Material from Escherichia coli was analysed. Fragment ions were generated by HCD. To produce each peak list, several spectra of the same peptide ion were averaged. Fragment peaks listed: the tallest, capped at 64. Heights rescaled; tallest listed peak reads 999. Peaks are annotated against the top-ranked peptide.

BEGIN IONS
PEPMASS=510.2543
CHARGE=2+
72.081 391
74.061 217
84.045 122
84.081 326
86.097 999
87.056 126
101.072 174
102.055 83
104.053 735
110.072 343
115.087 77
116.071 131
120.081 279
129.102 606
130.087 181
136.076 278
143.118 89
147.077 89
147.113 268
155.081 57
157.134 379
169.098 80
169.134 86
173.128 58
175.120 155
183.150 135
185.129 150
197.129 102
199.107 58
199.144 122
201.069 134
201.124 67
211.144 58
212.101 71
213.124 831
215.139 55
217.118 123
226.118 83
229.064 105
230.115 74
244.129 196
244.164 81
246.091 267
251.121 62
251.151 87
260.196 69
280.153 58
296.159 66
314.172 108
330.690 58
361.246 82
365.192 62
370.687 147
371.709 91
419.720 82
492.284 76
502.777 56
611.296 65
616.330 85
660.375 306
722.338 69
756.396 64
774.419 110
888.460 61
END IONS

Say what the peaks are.
147.11 [y1], 260.20 [y2], 361.25 [y3], 492.28 [y4], 660.38 [y6], 330.69 [y6^2], 774.42 [y7], 888.46 [y8], 246.09 [b2], 129.10 [y1-H2O], 130.09 [y1-NH3], 229.06 [b2-NH3], 74.06 [imm. T], 84.08 [imm. K-NH3], 86.10 [imm. L/I], 87.06 [imm. N], 104.05 [imm. M]

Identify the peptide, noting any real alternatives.
MNNPAMTIK - confident